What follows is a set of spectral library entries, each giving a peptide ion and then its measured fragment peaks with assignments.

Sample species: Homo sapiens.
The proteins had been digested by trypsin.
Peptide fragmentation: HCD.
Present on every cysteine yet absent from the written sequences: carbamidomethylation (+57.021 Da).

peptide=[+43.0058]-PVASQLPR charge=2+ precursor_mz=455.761
780.441	12.5
770.456	30.0 [y7+]
752.446	3.3 [y7-H2O+]
682.430	2.6
671.387	100.0 [y6+]
653.376	10.7 [y6-H2O+]
636.377	7.3
635.373	5.8
600.349	51.4 [y5+]
582.337	3.5 [y5-H2O+]
513.317	8.6 [y4+]
488.305	5.2
487.301	4.3
385.257	7.5 [y3+]
368.231	3.1 [y3-NH3+]
358.174	5.2
311.173	9.0 [b3+]
287.136	3.3 [int ASQ]
272.173	14.9 [y2+]
255.146	16.6 [y2-NH3+]
246.182	3.2
240.135	36.3 [b2+]
229.131	10.6
228.135	4.2
227.104	7.7
212.140	20.1 [a2+]
199.109	7.0
197.129	4.4
175.120	9.2 [y1+]
174.150	7.9
169.134	10.2
158.093	2.6 [y1-NH3+]
141.067	77.8 [b1+]
129.103	4.9
120.081	12.1
114.056	3.1
113.072	42.9 [a1+]
112.088	4.4 [R-NH3 immonium]
110.072	2.7
101.072	3.1 [Q immonium]
Est. probability: 0.99

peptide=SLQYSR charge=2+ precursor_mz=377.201
666.368	1.1 [y5+]
553.277	87.6 [y4+]
536.253	22.5 [y4-NH3+]
535.267	13.1 [y4-H2O+]
518.244	3.1
516.264	6.3
500.265	2.1
452.265	5.5
425.218	36.9 [y3+]
418.222	1.2
408.189	1.8 [y3-NH3+]
360.072	2.0
333.686	1.2 [y5++]
327.165	2.3
313.027	6.1
284.012	15.5
274.016	2.0
272.174	2.8
268.137	12.6 [y4-H2O++]
264.136	2.3
262.153	10.4 [y2+]
258.636	2.1
256.005	2.3
247.109	4.4
245.127	4.8 [y2-NH3+]
232.064	2.4
226.637	2.1
213.994	1.2
203.123	2.0
201.125	13.5 [b2+]
199.059	2.7
175.121	10.9 [y1+]
173.130	100.0 [a2+]
158.093	1.7 [y1-NH3+]
155.119	1.1
136.077	2.8 [Y immonium]
129.103	2.8
128.108	2.1
120.082	2.2
110.073	4.4
Est. probability: 0.99